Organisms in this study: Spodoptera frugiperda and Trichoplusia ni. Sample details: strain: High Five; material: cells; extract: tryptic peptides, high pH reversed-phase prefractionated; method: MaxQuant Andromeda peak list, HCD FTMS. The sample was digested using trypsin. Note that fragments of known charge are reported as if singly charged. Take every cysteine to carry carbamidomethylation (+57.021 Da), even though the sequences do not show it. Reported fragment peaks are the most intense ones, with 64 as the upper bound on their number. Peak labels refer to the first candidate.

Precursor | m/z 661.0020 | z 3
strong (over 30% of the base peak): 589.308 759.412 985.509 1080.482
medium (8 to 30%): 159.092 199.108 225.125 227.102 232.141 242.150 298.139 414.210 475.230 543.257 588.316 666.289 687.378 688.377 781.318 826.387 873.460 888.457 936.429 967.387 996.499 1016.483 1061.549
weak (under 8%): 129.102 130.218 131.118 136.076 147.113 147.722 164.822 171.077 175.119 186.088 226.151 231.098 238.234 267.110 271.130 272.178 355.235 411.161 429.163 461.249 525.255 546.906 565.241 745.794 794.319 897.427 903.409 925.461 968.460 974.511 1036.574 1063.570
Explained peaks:
mz,ion
136.076,imm. Y
159.092,imm. W
175.119,y1
199.108,int(EP-CO)
227.102,int(EP)
267.110,int(HE)
298.139,int(APE)
414.210,b3
461.249,y4
543.257,b4
589.308,y5
688.377,y6
759.412,y7
826.387,b6
888.457,y8
925.461,b7
985.509,y9
996.499,b8
Suggested sequence: YIHEPWVAPEAVQQSAR (confidence 99%)
Mods: none | Molecular formula: C90H133N25O26 | Monoisotopic mass: 1979.9854 Da | Precursor mass error: -0.6 ppm | Intensity explained: 49% | Cleavages seen: 11 of 16 | Protein: Cryptochrome-1-like isoform X1 (LOC113492690, A0A7E5VCR5) | Residues: 498-514 | Organism: Trichoplusia ni | Order taken from the database: Y1-H3, P5-W6, Q14-A16